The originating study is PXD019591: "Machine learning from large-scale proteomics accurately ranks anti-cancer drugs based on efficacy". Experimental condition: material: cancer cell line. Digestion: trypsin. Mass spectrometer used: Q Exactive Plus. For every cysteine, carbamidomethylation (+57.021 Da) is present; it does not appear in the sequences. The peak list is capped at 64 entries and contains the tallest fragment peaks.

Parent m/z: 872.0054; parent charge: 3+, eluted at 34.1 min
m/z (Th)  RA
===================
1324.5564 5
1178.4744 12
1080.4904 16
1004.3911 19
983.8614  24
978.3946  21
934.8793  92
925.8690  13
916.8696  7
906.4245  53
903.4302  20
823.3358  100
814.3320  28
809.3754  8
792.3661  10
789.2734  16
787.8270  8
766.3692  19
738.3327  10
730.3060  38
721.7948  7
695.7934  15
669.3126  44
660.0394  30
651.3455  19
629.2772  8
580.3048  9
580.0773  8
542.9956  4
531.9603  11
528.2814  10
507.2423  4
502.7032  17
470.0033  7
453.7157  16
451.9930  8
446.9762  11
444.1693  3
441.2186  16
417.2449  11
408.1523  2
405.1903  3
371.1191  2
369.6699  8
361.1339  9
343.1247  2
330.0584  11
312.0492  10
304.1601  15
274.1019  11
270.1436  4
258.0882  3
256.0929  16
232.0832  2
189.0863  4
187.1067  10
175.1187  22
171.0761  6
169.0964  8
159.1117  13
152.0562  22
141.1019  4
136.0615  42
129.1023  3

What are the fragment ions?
[(175.1187, "y1"), (304.1601, "y2"), (441.2186, "y3"), (669.3126, "y5"), (1004.3911, "y8"), (502.7032, "y8²⁺"), (1178.4744, "y10"), (983.8614, "y17²⁺"), (187.1067, "b2"), (738.3327, "y6-H3PO4"), (369.6699, "y6-H3PO4²⁺"), (809.3754, "y7-H3PO4"), (405.1903, "y7-H3PO4²⁺"), (906.4245, "y8-H3PO4"), (453.7157, "y8-H3PO4²⁺"), (1080.4904, "y10-H3PO4"), (1324.5564, "y12-H3PO4"), (934.8793, "y17-H3PO4²⁺"), (978.3946, "y18-H3PO4²⁺"), (169.0964, "b2-H2O"), (270.1436, "b3-H2O"), (159.1117, "a2"), (171.0761, "internal ST-H2O"), (189.0863, "internal ST"), (256.0929, "internal TGD-H2O"), (258.0882, "internal PC"), (274.1019, "internal TGD"), (361.1339, "internal STGD")]

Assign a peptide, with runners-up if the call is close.
VSTGDTSPCGTEEDSSPAS[+79.9663]PMHER
Conf.: confident, 99%

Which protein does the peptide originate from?
Uncharacterized protein KIAA0930 (KIAA0930, Q6ICG6), residues 261 to 284.

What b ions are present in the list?
b2.